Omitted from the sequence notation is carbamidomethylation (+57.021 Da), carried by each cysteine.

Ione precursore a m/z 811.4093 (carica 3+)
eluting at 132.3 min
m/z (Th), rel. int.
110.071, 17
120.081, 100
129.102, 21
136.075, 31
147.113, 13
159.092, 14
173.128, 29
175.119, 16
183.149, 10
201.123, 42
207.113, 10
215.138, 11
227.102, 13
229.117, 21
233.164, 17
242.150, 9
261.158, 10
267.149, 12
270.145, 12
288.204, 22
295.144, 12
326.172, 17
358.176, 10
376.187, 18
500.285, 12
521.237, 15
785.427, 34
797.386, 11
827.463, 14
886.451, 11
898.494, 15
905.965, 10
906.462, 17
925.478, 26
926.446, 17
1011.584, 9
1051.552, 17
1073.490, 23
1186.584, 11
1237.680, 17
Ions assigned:
- y1 +K, 147.113
- y7, 925.478
- y14++, 905.965
- b2 +EV, 229.117
- b3 +F, 376.187
- y1-H2O, 129.102
- b3-H2O, 358.176
- a2, 201.123
- internal PLD, 326.172
- immonium H, 110.071
- immonium F, 120.081
- immonium Y, 136.075
- y14++ M+1, 906.462
Likeliest peptide: EVFFVPLDYFLHPQVYYQK, good
Elemental formula: C122H166N24O29
Theoretical neutral mass: 2431.2253 Da
Error: -7.9 ppm
Intensity explained: 46%
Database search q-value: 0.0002
Protein match: Peroxisomal coenzyme A diphosphatase NUDT7 (Nudt7, Q99P30)
Residues: 143-161

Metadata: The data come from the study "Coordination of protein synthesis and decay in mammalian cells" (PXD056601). Taxonomy: Mus musculus. Protease for the digest: trypsin. Note that the data were acquired on Orbitrap Exploris 480 with HCD fragmentation.